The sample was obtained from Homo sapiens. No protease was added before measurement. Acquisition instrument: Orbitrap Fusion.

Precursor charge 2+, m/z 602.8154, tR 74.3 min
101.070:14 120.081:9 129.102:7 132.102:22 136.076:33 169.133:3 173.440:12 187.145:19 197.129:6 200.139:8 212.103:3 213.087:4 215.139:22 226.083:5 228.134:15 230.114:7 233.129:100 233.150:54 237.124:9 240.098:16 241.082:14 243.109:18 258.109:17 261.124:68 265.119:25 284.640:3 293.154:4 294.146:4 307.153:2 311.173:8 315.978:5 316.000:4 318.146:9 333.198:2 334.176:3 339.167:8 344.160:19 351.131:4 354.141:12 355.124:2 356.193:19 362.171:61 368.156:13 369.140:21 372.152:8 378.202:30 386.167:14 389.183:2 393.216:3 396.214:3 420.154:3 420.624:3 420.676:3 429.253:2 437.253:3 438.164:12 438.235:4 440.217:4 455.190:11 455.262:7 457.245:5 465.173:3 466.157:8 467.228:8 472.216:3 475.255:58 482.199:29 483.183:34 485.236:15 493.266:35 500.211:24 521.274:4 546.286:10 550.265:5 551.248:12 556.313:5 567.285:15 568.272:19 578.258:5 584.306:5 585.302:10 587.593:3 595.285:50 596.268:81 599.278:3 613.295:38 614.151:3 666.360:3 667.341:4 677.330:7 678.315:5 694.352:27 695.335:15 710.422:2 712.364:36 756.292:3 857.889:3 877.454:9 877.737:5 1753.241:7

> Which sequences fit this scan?
QEQNIVPYTI
Confidence: 0.99

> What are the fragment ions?
233.129: int PY-CO, 596.268: b5-NH3, 261.124: int PY, 362.171: int PYT, 475.255: y4-H2O, 233.150: y2, 595.285: b5-H2O, 613.295: b5, 712.364: b6, 493.266: y4, 483.183: b4-NH3, 136.076: immonium Y, 378.202: y3-H2O, 482.199: b4-H2O, 694.352: b6-H2O, 265.119: int YT, 500.211: b4, 215.139: y2-H2O, 132.102: y1, 369.140: b3-NH3, 344.160: int PYT-H2O, 356.193: int QNI, 243.109: int QN, 258.109: b2, 240.098: b2-H2O, 228.134: int NI, 485.236: int EQNI, 695.335: b6-NH3, 386.167: b3, 241.082: b2-NH3, 101.070: a1, 368.156: b3-H2O, 354.141: int EQN-H2O, 585.302: a5, 237.124: int YT-CO, 372.152: int EQN, 200.139: int NI-CO, 230.114: a2, 455.262: int QNIV, 197.129: int VP, 169.133: int VP-CO, 396.214: y3, 472.216: a4

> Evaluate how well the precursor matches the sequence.
The calculated m/z equals 602.8141; accordingly, the error equals +2.2 ppm.

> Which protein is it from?
Bifunctional 3'-phosphoadenosine 5'-phosphosulfate synthase 2 (PAPSS2, O95340), residues 211 to 220.